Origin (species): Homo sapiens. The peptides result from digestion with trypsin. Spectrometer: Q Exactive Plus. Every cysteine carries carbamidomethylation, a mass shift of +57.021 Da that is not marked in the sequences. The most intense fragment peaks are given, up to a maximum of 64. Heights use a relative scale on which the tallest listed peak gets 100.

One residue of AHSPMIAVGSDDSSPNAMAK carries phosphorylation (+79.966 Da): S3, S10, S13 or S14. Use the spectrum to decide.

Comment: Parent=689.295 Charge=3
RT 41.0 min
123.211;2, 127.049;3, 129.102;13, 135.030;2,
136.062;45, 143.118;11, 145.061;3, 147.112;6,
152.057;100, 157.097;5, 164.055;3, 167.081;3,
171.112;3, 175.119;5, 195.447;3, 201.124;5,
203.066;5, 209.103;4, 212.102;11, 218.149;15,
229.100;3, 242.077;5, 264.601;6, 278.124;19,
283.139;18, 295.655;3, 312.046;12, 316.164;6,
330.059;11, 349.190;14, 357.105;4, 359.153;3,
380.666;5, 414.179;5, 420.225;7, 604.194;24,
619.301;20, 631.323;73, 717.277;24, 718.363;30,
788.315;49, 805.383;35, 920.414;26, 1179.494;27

With the modification on S3 there is a fit to b5 at 604.194, b7 at 788.315 and y12 at 1179.494; with it on S10 there is not. Judged by b7 at 788.315, y8 at 805.383 and y12 at 1179.494, the fit is to S3 and not to S13. Fits S3, not S14: b7 at 788.315, y8 at 805.383 and y12 at 1179.494. Position of the modification: S3. Written out: AHS(+79.97)PMIAVGSDDSSPNAMAK.

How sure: high, 99%
Peak annotations: 147.112 [y1] | 218.149 [y2] | 349.190 [y3] | 420.225 [y4] | 631.323 [y6] | 316.164 [y6++] | 805.383 [y8] | 920.414 [y9] | 1179.494 [y12] | 209.103 [b2] | 604.194 [b5] | 717.277 [b6] | 788.315 [b7] | 129.102 [y1-H2O] | 201.124 [y2-NH3] | 278.124 [b3-H3PO4] | 619.301 [b6-H3PO4] | 127.049 [int(GS-H2O)] | 143.118 [int(AV-CO)] | 145.061 [int(GS)] | 157.097 [int(VG)] | 171.112 [int(AV)] | 203.066 [int(SD)] | 212.102 [int(PN)] | 229.100 [int(PM)] | 283.139 [int(PNA)] | 359.153 [int(VGSD)] | 414.179 [int(PNAM)]